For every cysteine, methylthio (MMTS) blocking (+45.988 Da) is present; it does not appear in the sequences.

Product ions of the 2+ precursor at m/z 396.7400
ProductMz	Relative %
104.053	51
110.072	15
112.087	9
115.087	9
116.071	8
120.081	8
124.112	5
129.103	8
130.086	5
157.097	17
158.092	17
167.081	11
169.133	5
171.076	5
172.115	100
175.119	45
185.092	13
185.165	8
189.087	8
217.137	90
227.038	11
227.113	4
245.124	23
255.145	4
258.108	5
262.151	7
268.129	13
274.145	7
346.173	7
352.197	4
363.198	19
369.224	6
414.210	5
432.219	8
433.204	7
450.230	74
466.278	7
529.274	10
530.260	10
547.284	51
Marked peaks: 175.119 y1, 369.224 y3, 466.278 y4, 158.092 y1-NH3, 255.145 y2-NH3, 352.197 y3-NH3, 185.165 a2, 112.087 R-NH3 immonium
Proposed peptides: {"LVNPPPR": "probable"}
Mods: none; Mass error: +0.1 ppm; Backbone bonds with an ion: 3 of 6; Protein: Poly(A) polymerase alpha (PAPOLA, P51003); Protein positions: 621-627; Protein's organism: Homo sapiens; Neutral mass: 791.465 Da

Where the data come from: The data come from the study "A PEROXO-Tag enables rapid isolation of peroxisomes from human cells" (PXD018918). organism=Homo sapiens. The study introduces a peroxisome-targeted 3XHA epitope tag (PEROXO-Tag) and an anti-HA immunoprecipitation workflow for rapid isolation of peroxisomes from HEK293T cells, characterised by proteomics. Sample details: strain: HEK293T; material: whole-cell lysate; extract: none (whole-cell digest); pool: Control-PEROXO and HA-PEROXO cells combined, high pH fractionated. Protease: trypsin. Instrument | Q Exactive HF-X.